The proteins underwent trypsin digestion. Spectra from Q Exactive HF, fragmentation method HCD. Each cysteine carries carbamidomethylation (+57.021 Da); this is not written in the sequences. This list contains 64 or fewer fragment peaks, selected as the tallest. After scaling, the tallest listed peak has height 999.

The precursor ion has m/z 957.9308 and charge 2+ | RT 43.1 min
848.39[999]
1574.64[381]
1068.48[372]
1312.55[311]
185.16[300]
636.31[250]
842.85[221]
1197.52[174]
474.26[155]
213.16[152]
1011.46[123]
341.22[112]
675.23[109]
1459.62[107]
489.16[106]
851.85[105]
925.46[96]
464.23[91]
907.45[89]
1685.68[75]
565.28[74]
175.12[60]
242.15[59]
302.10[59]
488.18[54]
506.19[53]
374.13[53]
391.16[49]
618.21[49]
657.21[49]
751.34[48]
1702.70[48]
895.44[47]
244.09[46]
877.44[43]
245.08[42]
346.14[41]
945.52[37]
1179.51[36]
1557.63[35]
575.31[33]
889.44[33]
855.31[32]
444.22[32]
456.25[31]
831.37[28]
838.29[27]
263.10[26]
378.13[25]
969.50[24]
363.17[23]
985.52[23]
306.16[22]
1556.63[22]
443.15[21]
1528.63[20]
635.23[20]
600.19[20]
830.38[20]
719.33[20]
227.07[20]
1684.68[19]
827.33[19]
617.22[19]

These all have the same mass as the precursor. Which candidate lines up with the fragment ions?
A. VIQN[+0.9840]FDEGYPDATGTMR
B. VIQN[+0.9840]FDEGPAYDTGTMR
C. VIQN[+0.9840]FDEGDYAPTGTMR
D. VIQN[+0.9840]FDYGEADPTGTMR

Answer: A, VIQN[+0.9840]FDEGYPDATGTMR. Compare the matched b and y ions: 18 for A, 15 for B, 15 for C and 14 for D.

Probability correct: 0.99
Peaks accounted for: 175.12 -> y_1, 306.16 -> y_2, 464.23 -> y_4, 565.28 -> y_5, 636.31 -> y_6, 751.34 -> y_7, 848.39 -> y_8, 1011.46 -> y_9, 1068.48 -> y_10, 1197.52 -> y_11, 1312.55 -> y_12, 1459.62 -> y_13, 1574.64 -> y_14, 1702.70 -> y_15, 851.85 -> y_15++, 213.16 -> b_2, 341.22 -> b_3, 456.25 -> b_4, 830.38 -> y_8-H2O, 831.37 -> y_8-NH3, 1179.51 -> y_11-H2O, 1556.63 -> y_14-H2O, 1557.63 -> y_14-NH3, 1684.68 -> y_15-H2O, 1685.68 -> y_15-NH3, 842.85 -> y_15-H2O++, 185.16 -> a_2, 227.07 -> int. DE-H2O, 242.15 -> int. IQ, 244.09 -> int. QN[+0.9840], 245.08 -> int. DE, 263.10 -> int. N[+0.9840]F, 302.10 -> int. DEG, 378.13 -> int. N[+0.9840]FD, 391.16 -> int. QN[+0.9840]F, 506.19 -> int. QN[+0.9840]FD